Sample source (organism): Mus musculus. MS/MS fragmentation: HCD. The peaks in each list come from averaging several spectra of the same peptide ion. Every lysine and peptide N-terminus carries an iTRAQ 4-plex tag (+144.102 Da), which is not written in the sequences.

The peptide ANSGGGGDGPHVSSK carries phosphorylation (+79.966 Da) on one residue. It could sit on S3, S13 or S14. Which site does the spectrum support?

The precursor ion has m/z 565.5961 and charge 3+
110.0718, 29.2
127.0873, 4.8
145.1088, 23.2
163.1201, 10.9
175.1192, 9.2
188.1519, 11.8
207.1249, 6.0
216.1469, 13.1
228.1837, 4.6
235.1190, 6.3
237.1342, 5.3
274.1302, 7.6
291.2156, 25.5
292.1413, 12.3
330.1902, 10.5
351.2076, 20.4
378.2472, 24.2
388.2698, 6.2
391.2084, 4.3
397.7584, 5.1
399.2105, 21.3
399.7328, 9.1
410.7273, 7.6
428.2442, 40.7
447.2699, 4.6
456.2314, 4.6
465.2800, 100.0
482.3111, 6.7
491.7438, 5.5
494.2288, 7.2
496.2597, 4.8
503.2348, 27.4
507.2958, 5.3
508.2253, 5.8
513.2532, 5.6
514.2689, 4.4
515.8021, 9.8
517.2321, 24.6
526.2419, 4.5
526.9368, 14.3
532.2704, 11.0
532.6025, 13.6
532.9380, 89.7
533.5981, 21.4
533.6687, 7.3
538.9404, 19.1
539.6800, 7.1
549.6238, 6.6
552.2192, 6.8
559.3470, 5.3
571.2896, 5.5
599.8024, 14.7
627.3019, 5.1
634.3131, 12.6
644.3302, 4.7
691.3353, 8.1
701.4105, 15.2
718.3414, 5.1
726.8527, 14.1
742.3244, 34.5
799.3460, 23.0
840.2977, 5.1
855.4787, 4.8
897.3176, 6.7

A modification at S3 accounts for y(5)^2 at 351.2076, y(7)^2 at 428.2442 and y(3) at 465.2800, whereas one at S13 does not. y(2) at 378.2472, y(7)^2 at 428.2442 and y(3) at 465.2800 can be matched with the modification on S3, but not with it on S14. The location is S3: ANS(+79.97)GGGGDGPHVSSK.

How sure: secure, 99%
Peak annotations:
110.0718 → imm(H)
145.1088 → intact tag
188.1519 → a(1)
207.1249 → internal PH-CO
216.1469 → b(1)
235.1190 → internal PH
237.1342 → internal HV
291.2156 → y(1)
292.1413 → internal GPH
330.1902 → b(2)
351.2076 → y(5)^2
378.2472 → y(2)
391.2084 → internal GPHV
399.2105 → b(3)-H3PO4
399.7328 → y(6)^2
428.2442 → y(7)^2
447.2699 → y(3)-H2O
456.2314 → b(4)-H3PO4
465.2800 → y(3)
513.2532 → b(5)-H3PO4
514.2689 → y(9)^2
517.2321 → b(11)-H3PO4^2
532.9380 → precursor-H3PO4^3
571.2896 → y(11)^2
599.8024 → y(12)^2
627.3019 → b(7)-H3PO4
634.3131 → y(13)-H3PO4^2
691.3353 → y(14)-H3PO4^2
701.4105 → y(5)
742.3244 → b(8)-H3PO4
799.3460 → b(9)-H3PO4
840.2977 → b(8)
855.4787 → y(7)
897.3176 → b(9)